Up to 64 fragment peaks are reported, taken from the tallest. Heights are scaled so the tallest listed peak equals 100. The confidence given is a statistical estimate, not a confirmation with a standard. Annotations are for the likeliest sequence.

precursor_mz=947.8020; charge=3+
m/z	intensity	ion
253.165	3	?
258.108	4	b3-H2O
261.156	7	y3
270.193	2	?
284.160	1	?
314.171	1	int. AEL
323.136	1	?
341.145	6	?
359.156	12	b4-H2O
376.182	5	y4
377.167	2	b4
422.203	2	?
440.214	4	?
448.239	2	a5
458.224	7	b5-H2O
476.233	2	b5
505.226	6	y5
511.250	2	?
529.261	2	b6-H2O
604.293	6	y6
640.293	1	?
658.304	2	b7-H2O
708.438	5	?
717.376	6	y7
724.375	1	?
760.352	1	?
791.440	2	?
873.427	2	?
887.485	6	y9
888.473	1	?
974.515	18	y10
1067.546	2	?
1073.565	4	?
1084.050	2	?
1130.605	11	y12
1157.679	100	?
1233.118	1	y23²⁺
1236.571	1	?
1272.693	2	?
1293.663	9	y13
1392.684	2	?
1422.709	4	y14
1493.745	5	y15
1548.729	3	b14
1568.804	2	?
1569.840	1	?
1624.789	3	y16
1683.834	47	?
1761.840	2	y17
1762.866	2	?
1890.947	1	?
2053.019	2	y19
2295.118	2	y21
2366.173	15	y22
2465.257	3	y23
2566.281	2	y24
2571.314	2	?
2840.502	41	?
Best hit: SSTTVAELYKHMAEYGVSGLLVEDGGK, confident
Formula: C124H197N31O43S | Error: -2.1 ppm | Bond coverage: 18 of 26 | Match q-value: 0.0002 | Precursor neutral mass: 2840.384 Da | Order not shown by the fragments: S1-T3, E7-L8, Y9-K10, G16-V17, G19-L20, G25-K27

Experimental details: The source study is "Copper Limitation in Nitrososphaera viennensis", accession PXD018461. This sample is of Nitrososphaera viennensis EN76 origin. Conditions of this sample: strain: EN76; material: cells; treatment: copper limitation (TETA chelator); time: 13 days; extract: TRIzol protein extract. Peptides were produced with trypsin as the protease. Instrument = Q Exactive Plus. Fragments with a clear isotope pattern were recalculated as singly charged ions.